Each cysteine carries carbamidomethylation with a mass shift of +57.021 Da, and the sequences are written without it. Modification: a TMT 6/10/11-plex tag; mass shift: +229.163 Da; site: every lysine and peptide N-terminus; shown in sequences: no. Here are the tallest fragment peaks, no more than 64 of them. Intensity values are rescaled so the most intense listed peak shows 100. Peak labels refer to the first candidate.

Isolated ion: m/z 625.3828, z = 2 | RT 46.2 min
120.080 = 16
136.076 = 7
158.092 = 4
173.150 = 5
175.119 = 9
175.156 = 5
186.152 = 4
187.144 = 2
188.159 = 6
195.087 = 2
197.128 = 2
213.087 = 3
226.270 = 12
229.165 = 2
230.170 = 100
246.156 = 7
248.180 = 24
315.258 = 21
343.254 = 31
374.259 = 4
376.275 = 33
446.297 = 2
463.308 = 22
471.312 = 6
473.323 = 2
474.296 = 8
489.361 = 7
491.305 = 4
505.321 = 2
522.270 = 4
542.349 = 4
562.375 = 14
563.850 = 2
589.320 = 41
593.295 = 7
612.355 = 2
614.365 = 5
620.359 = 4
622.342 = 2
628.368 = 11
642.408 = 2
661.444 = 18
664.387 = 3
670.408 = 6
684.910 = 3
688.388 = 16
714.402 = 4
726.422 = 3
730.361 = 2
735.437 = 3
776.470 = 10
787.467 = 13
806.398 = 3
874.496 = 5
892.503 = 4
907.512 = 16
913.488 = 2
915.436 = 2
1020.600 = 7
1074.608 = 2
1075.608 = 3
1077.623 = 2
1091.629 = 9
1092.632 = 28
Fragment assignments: {"230.170": "cleaved tag", "315.258": "a1", "343.254": "b1", "376.275": "y1", "446.297": "a2", "463.308": "y2", "474.296": "b2", "562.375": "y3", "589.320": "b3", "661.444": "y4", "688.388": "b4", "776.470": "y5", "874.496": "b6", "907.512": "y6"}
Suggested sequence: LMDVVSK
Assignment confidence: 0.99
Chemical formula: C50[13C]8H102N10[15N]2O15S | Mass error: -0.6 ppm | Source protein: Chondroitin sulfate glucuronyltransferase (CHPF2, Q9P2E5) | Residues: 576-582 | Species: Homo sapiens | Residues the ladder does not order: none

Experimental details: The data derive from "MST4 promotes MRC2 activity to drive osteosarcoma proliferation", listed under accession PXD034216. Taxon: Homo sapiens. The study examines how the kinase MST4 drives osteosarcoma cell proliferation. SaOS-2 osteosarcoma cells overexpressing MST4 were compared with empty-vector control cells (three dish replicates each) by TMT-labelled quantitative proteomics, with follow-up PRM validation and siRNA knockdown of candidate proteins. The peptides result from digestion with trypsin. Acquired on Orbitrap Fusion with HCD.